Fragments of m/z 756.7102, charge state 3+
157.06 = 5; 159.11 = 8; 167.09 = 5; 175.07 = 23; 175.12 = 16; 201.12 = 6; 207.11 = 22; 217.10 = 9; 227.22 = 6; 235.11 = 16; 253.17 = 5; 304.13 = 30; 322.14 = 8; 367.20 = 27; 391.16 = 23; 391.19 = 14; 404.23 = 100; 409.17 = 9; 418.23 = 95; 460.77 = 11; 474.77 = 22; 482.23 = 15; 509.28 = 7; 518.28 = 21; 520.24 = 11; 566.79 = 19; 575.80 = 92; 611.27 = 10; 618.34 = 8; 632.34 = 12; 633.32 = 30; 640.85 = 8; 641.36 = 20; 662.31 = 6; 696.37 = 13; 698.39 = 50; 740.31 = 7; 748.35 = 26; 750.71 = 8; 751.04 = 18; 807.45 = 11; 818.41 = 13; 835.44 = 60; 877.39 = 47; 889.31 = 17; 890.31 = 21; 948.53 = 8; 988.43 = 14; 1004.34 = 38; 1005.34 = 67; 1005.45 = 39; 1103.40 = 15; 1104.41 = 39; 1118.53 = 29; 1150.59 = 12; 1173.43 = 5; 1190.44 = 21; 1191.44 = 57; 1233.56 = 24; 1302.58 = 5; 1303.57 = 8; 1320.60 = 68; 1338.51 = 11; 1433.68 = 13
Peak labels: y(1)+ +R at 175.12, y(3)+ +SE at 391.19, y(4)+ +E at 520.24, y(5)+ +L at 633.32, y(6)+ +D at 748.35, y(7)+ +E at 877.39, y(8)+ +Q at 1005.45, y(9)+ +L at 1118.53, y(10)+ +D at 1233.56, y(11)+ +S at 1320.60, y(12)+ +I at 1433.68, b(5)+ at 641.36, b(6)+ +G at 698.39, b(7)+ +H at 835.44, b(7)++ at 418.23, b(8)+ +I at 948.53, b(8)++ at 474.77, b(9)++ +S at 518.28, b(10)+ +D at 1150.59, b(10)++ at 575.80, b(11)++ +L at 632.34, b(12)++ +Q at 696.37, b(14)++ +ED at 818.41, y(8)-NH3+ at 988.43, y(11)-H2O+ at 1302.58, y(11)-NH3+ at 1303.57, b(2)-NH3+ at 253.17, b(9)-H2O++ at 509.28, b(10)-H2O++ at 566.79, a(7)+ at 807.45, parent-H2O+++ at 750.71, parent-NH3+++ at 751.04, internal IS at 201.12
Ranking: {"IRELEGHISDLQEDLESER": 0.99}
Formula: C94H154N28O37
Source protein: Myosin-11a isoform X1 (myh11a, A0A8M9QFE6)
Residues: 1120-1138

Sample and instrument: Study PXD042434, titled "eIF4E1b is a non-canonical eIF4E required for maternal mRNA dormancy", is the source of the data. Origin (species): Danio rerio. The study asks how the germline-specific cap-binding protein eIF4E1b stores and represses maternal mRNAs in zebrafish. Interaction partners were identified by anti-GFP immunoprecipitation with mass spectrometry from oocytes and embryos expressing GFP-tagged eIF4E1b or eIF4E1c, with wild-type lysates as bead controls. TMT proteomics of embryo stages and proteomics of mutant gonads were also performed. Enzyme used for proteolysis: trypsin. MS2 fragmentation method: HCD.